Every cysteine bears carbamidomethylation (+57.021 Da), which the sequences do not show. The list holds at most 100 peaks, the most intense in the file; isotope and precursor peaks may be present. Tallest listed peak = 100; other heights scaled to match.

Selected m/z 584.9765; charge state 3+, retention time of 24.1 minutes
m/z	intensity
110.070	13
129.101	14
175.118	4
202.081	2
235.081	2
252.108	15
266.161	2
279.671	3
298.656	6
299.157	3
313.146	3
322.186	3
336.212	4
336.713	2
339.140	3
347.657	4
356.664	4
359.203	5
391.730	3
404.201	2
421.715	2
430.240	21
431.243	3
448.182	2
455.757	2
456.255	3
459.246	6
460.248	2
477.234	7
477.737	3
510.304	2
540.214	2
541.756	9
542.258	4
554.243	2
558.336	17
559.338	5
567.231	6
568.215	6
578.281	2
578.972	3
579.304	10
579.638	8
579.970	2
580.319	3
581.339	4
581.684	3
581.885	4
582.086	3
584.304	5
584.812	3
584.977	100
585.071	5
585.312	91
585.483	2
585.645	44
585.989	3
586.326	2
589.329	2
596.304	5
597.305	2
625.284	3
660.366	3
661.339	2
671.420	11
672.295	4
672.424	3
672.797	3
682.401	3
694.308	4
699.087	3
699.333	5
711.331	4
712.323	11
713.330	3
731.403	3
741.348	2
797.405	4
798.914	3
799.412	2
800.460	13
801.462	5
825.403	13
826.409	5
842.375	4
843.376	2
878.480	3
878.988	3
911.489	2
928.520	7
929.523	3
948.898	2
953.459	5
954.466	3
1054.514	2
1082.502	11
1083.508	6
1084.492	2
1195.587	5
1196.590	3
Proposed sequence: RHMEASLQELKASPR
Estimated confidence: 0.99
Mods: none; Theoretical neutral mass: 1751.9101 Da; Error: -1.4 ppm; Matched intensity: 74%; Bonds covered: 11 of 14; Protein: Insulin-like growth factor-binding protein 5 (IGFBP5, P24593); Species: Homo sapiens; Measured neutral mass: 1751.908 Da
Peak assignments:
- 110.070: immonium H
- 175.118: y1
- 279.671: y5 2+
- 313.146: b5 2+
- 336.212: y6 2+
- 336.713: y6 2+ isotope
- 347.657: b6-H2O 2+
- 356.664: b6 2+
- 359.203: y3
- 391.730: y7-H2O 2+
- 404.201: b7-H2O 2+
- 430.240: y4
- 431.243: y4 isotope
- 455.757: y8-H2O 2+
- 456.255: y8-NH3 2+
- 477.234: b8 2+
- 477.737: b8 2+ isotope
- 541.756: b9 2+
- 542.258: b9 2+ isotope
- 554.243: b4
- 558.336: y5
- 559.338: y5 isotope
- 578.972: parent-H2O 3+
- 579.304: parent-NH3 3+
- 579.638: parent-NH3 3+ isotope
- 579.970: parent-NH3 3+ 2nd isotope
- 584.977: parent 3+
- 585.312: parent 3+ isotope
- 585.645: parent 3+ 2nd isotope
- 625.284: b5
- 671.420: y6
- 672.424: y6 isotope
- 694.308: b6-H2O
- 712.323: b6
- 713.330: b6 isotope
- 797.405: a7
- 798.914: y14 2+
- 799.412: y14 2+ isotope
- 800.460: y7
- 801.462: y7 isotope
- 825.403: b7
- 826.409: b7 isotope
- 911.489: y8-NH3
- 928.520: y8
- 929.523: y8 isotope
- 953.459: b8
- 954.466: b8 isotope
- 1054.514: a9
- 1082.502: b9
- 1083.508: b9 isotope
- 1195.587: b10
- 1196.590: b10 isotope

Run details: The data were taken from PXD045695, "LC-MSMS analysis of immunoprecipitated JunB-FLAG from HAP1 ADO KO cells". The sample was obtained from Homo sapiens. Sample details: strain: HAP1; material: cells; genotype: ADO knockout, transfected with JUNB-FLAG plasmid; health: chronic myelogenous leukemia derived cell line; treatment: non-targeting control siRNA; dose: 25 nM siRNA; medium: IMDM; extract: JUNB-FLAG immunoprecipitation (Flag-Trap), Arg-C digest. The measurements used Orbitrap Eclipse as the mass spectrometer and HCD for fragmentation.